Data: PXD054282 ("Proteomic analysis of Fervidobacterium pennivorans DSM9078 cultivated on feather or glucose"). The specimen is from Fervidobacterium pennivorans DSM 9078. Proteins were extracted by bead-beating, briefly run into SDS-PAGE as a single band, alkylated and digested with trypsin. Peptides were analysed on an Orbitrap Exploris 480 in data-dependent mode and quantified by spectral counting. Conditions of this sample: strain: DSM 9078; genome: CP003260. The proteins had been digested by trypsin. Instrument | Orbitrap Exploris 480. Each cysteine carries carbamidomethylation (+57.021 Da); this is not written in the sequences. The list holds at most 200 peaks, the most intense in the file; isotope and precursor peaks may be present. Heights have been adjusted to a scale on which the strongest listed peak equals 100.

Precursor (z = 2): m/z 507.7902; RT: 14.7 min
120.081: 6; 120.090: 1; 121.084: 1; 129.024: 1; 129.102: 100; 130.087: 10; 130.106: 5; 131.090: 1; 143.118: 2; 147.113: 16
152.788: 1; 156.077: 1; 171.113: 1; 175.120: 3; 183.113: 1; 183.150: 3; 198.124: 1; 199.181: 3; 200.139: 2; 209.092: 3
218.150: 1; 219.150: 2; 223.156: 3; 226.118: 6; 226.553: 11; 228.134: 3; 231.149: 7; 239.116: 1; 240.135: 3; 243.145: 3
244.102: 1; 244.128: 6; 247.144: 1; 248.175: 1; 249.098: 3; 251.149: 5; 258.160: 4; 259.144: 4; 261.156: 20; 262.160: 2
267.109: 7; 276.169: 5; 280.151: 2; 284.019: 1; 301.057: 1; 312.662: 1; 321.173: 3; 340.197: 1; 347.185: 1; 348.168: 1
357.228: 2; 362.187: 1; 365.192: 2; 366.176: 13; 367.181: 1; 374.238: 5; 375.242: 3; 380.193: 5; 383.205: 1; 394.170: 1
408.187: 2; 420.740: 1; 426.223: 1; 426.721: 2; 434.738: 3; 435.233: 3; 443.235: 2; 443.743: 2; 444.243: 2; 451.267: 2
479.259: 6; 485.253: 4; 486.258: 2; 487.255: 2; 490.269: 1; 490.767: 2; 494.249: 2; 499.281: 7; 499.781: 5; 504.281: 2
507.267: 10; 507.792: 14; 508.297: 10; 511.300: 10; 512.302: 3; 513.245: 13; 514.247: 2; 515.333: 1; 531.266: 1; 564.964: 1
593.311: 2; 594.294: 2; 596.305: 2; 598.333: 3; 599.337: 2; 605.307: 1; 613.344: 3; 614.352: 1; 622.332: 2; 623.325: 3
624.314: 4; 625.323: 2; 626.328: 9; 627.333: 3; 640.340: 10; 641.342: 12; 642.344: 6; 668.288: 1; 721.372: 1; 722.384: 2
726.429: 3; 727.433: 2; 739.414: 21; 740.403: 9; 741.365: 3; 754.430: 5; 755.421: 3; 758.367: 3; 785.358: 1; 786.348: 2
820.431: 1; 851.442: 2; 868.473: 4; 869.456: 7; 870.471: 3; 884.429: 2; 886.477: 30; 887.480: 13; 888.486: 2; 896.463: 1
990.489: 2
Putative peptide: KFVEHINK
Assignment confidence: almost certain
Mods: none
Precursor error: +0.0 ppm
Share of listed intensity explained: 75%
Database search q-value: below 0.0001
Protein: Peptidase family protein (Ferpe_1345, H9UD29)
Protein positions: 263-270
Organism: Fervidobacterium pennivorans
Residues whose order the peaks leave open: none
Fragment annotation: 129.102 is y1-H2O, 886.477 is y7, 739.414 is y6, 261.156 is y2, 147.113 is y1, 507.792 is precursor^2, 366.176 is int VEH, 513.245 is int FVEH, 887.480 is y7 13C, 641.342 is b5, 130.087 is y1-NH3, 508.297 is precursor^2 13C, 511.300 is y4, 640.340 is y5, 869.456 is y7-NH3, 267.109 is int EH, 499.281 is precursor-NH3^2, 244.128 is y2-NH3, 120.081 is imm. F, 479.259 is int VEHI, 642.344 is b5 13C, 754.430 is b6, 374.238 is y3, 130.106 is y1-H2O 13C, 251.149 is int HI, 499.781 is precursor-NH3^2 13C, 380.193 is int EHI, 276.169 is b2, 624.314 is b5-NH3, 259.144 is b2-NH3, 258.160 is b2-H2O, 868.473 is b7, 223.156 is int HI-CO, 623.325 is b5-H2O, 726.429 is a6, 321.173 is b5^2, 228.134 is int IN, 243.145 is y2-H2O, 249.098 is int EH-H2O, 435.233 is y7-NH3^2, 613.344 is a5, 512.302 is y4 13C, 434.738 is b7^2, 357.228 is b3-H2O, 514.247 is int FVEH 13C, 200.139 is int IN-CO, 851.442 is b7-NH3, 504.281 is b4, 262.160 is y2 13C, 622.332 is y5-H2O, 219.150 is int FV-CO, 625.323 is b5-NH3 13C, 365.192 is int HIN, 722.384 is y6-NH3, 727.433 is a6 13C, 487.255 is b4-NH3, 444.243 is y7^2 13C, 443.743 is y7^2, 888.486 is y7 13C2, 247.144 is int FV, 426.223 is b7-NH3^2, 614.352 is a5 13C, 348.168 is int VEH-H2O, 367.181 is int VEH 13C, 248.175 is a2, 131.090 is y1-NH3 13C, 121.084 is imm. F 13C, 239.116 is int EH-CO, 312.662 is b5-NH3^2